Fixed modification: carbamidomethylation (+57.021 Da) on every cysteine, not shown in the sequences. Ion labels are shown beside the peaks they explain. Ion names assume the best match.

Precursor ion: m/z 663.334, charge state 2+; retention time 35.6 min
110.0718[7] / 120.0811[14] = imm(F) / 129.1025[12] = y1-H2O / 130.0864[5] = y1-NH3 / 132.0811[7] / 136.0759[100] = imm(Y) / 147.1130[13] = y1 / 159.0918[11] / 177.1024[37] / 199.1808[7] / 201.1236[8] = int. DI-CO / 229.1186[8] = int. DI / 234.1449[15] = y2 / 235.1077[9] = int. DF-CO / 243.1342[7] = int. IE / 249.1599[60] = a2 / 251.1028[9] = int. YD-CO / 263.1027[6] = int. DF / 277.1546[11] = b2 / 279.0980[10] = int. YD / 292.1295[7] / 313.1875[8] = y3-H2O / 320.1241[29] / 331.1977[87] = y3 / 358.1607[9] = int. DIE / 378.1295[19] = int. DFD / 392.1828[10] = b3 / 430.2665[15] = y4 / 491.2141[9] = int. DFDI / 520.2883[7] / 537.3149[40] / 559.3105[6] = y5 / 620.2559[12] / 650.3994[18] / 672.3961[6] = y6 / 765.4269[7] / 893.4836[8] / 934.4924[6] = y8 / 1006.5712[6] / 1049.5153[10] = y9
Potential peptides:
* LYDFDIEVPSK, probability 99%
Modifications: none
Molecular formula: C62H92N12O20
Explained intensity: 70%
Cleavages seen: 8 of 10
Precursor neutral mass: 1324.653 Da
Residues whose order the peaks leave open: L1-Y2, F4-D5

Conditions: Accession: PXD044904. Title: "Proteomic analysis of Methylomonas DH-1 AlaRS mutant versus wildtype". The biological material was derived from Methylomonas sp. Sample details: strain: DH-1; material: cells; medium: nitrate mineral salts medium with 20% methane. Digestion: trypsin. Spectra were acquired by HCD fragmentation; the instrument was Q Exactive Plus.